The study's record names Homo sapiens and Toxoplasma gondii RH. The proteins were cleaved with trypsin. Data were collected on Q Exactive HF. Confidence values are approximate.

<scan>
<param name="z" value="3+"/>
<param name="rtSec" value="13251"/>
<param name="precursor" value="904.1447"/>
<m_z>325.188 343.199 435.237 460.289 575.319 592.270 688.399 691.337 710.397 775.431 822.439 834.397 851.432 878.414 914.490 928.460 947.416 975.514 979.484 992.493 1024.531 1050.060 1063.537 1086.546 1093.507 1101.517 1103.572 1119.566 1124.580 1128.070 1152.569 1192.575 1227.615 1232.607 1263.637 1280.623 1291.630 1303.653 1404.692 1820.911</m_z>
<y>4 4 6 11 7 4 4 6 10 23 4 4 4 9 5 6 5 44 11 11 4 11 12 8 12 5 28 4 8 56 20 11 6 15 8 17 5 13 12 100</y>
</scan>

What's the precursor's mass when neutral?
M = (m/z − 1.00728) × 3 = 2709.412 Da.

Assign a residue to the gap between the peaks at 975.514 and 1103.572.
The gap equals 128.058 and corresponds to glutamine (Q), which has a residue mass of 128.059.

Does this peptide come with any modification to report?
Negative.

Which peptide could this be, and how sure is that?
LASALPSIHPTAFTAEQAESLDALTR
Chance of being right: 0.99

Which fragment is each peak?
y4 = 460.289, y5 = 575.319, y6 = 688.399, y7 = 775.431, y9 = 975.514, y10 = 1103.572, y11 = 1232.607, y12 = 1303.653, y13 = 1404.692, y17 = 1820.911, y18(2+) = 979.484, y21(2+) = 1128.070, y24(2+) = 1263.637, b4 = 343.199, y10-17 = 1086.546, y21-17(2+) = 1119.566, b4-18 = 325.188, b23-18(2+) = 1152.569, PSIH internal = 435.237

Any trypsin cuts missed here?
No, none.

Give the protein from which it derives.
HAD hydrolase, family IIA protein (TGVEG_289980, V4Z0N6, Toxoplasma gondii), residues 241 to 266 (not unique: other genes encoding it, 1).

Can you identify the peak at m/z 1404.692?
That's y13 at m/z 1404.692, in other words the last 13 residues (TAEQAESLDALTR), charge 1+.

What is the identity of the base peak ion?
Peak m/z 1820.911 -> y17: the last 17 residues (PTAFTAEQAESLDALTR), charge 1+.